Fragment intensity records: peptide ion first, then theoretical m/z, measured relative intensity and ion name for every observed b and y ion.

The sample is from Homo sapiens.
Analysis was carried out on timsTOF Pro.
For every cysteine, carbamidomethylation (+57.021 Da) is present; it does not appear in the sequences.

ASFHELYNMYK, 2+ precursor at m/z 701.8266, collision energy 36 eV
<pre>
441.217 (43%) "y3+"
443.204 (70%) "b4+"
555.260 (45%) "y4+"
572.246 (75%) "b5+"
685.330 (41%) "b6+"
718.323 (57%) "y5+"
831.407 (61%) "y6+"
848.394 (74%) "b7+"
960.450 (100%) "y7+"
962.437 (54%) "b8+"
1093.477 (63%) "b9+"
1097.508 (25%) "y8+"
1244.577 (36%) "y9+"
1256.541 (58%) "b10+"
</pre>

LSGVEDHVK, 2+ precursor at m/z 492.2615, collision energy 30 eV
<pre>
357.213 (29%) "b4+"
383.240 (34%) "y3+"
498.267 (26%) "y4+"
627.310 (100%) "y5+"
726.378 (26%) "y6+"
738.342 (26%) "b7+"
783.400 (51%) "y7+"
870.432 (57%) "y8+"
</pre>

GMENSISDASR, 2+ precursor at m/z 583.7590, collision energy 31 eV
<pre>
333.188 (71%) "y3+"
448.215 (43%) "y4+"
535.247 (70%) "y5+"
648.331 (58%) "y6+"
735.363 (100%) "y7+"
849.406 (60%) "y8+"
978.449 (76%) "y9+"
</pre>

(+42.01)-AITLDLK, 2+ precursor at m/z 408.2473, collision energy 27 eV
<pre>
260.197 (57%) "y2+"
328.187 (100%) "b3+"
375.224 (84%) "y3+"
556.298 (36%) "b5+"
589.356 (7%) "y5+"
702.440 (34%) "y6+"
</pre>

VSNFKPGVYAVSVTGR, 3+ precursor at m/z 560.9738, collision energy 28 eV
<pre>
333.188 (94%) "y3+"
432.257 (99%) "y4+"
448.219 (81%) "b4+"
519.289 (92%) "y5+"
617.351 (86%) "y12++"
618.357 (54%) "y6+"
689.394 (82%) "y7+"
730.388 (53%) "b7+"
791.423 (86%) "y15++"
829.457 (47%) "b8+"
852.457 (100%) "y8+"
992.520 (56%) "b9+"
1063.557 (55%) "b10+"
1105.600 (38%) "y11+"
</pre>